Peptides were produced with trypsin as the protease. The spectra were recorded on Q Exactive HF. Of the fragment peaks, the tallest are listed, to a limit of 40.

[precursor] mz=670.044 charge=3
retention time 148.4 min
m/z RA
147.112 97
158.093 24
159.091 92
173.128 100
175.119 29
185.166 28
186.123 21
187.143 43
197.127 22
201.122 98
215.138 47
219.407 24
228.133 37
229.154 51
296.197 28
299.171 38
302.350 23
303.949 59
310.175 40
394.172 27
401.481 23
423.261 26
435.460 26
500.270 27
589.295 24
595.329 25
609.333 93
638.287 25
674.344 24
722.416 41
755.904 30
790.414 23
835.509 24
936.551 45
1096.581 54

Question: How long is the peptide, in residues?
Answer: Residue count: 17.

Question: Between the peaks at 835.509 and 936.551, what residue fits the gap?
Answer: The gap equals 101.042 and corresponds to threonine (T), which has a residue mass of 101.048.

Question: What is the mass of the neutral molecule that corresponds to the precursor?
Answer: (m/z − 1.00728) × 3 = 2007.110 Da.

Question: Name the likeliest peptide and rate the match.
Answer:
  VTLADITVVC[+57.0215]TLLWLYK (99%)

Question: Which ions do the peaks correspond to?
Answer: 147.112 [y1] | 310.175 [y2] | 423.261 [y3] | 609.333 [y4] | 722.416 [y5] | 835.509 [y6] | 936.551 [y7] | 1096.581 [y8] | 201.122 [b2] | 500.270 [b5] | 296.197 [b3-H2O] | 173.128 [a2] | 187.143 [TL-CO internal] | 197.127 [TL-H2O internal] | 215.138 [TL internal] | 159.091 [imm W]

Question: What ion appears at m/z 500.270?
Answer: m/z 500.270 corresponds to b5, i.e. the first 5 residues (VTLAD), charge 1+.